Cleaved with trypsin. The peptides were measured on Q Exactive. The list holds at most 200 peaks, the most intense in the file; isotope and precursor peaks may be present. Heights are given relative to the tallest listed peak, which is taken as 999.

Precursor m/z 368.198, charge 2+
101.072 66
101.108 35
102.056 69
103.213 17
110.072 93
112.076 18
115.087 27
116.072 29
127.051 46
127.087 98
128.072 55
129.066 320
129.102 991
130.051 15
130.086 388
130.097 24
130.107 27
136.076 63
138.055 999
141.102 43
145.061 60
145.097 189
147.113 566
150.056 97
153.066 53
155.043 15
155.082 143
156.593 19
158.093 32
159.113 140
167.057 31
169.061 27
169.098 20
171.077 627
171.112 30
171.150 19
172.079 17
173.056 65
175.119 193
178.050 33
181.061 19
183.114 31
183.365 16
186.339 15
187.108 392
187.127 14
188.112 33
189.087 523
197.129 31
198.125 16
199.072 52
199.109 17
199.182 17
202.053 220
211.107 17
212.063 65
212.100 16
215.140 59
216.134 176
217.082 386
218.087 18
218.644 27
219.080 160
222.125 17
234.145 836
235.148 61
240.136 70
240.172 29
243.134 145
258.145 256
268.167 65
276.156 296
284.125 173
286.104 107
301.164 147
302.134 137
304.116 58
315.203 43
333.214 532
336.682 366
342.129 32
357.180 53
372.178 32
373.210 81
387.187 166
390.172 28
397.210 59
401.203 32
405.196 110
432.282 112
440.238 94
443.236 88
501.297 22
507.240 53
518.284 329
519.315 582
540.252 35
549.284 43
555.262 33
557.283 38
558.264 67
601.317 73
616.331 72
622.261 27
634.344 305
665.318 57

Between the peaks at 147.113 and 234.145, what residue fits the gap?
Observed 87.032, residue mass 87.032, matched to serine (S).

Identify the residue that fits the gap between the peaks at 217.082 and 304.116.
Observed 87.034, residue mass 87.032, matched to serine (S).

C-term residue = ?
Lysine (K).

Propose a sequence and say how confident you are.
* TDSVVSK [confident, 99%]

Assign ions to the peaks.
y1-18 at 129.102 | y2 at 234.145 | y5 at 519.315 | y1 at 147.113 | y3 at 333.214 | a2 at 189.087 | y1-17 at 130.086 | b2 at 217.082 | y6 at 634.344 | y2-18 at 216.134 | int. DSV-18 at 284.125 | int. DSV at 302.134 | y4 at 432.282 | b3-18 at 286.104 | int. SVVS at 373.210 | y6-18 at 616.331 | y2 iso1 at 235.148 | b3 at 304.116 | b2-18 at 199.072 | y3-18 at 315.203 | imm(K) at 101.108 | int. DSVV at 401.203 | b2 iso1 at 218.087

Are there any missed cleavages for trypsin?
Missed sites: 0.

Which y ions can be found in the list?
y1, y2, y3, y4, y5 and y6.

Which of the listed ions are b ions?
b2 and b3.